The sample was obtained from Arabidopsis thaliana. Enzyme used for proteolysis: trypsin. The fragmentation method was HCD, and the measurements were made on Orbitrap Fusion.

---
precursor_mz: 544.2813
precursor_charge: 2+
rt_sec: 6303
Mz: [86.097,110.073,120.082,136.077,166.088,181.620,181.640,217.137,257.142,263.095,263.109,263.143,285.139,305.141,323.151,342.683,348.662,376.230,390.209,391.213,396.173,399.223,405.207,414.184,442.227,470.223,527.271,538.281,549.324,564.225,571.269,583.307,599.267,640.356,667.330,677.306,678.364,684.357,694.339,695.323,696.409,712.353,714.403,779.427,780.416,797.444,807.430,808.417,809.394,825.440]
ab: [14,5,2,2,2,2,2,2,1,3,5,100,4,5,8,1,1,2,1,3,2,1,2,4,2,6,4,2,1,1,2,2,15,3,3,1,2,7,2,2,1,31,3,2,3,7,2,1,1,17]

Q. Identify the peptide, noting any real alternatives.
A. GQHFELLPF (prob. 99%)

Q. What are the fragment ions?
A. 86.10 = Imm-L/I, 110.07 = Imm-H, 120.08 = Imm-F, 166.09 = y1+, 257.14 = int HF-CO, 263.14 = y2+, 285.14 = int HF, 305.14 = b3-H2O+, 323.15 = b3+, 376.23 = y3+, 390.21 = int FEL, 396.17 = int HFE-H2O, 414.18 = int HFE, 442.23 = a4+, 470.22 = b4+, 527.27 = int HFEL, 571.27 = a5+, 599.27 = b5+, 684.36 = a6+, 694.34 = b6-H2O+, 695.32 = b6-NH3+, 712.35 = b6+, 797.44 = a7+, 807.43 = b7-H2O+, 808.42 = b7-NH3+, 825.44 = b7+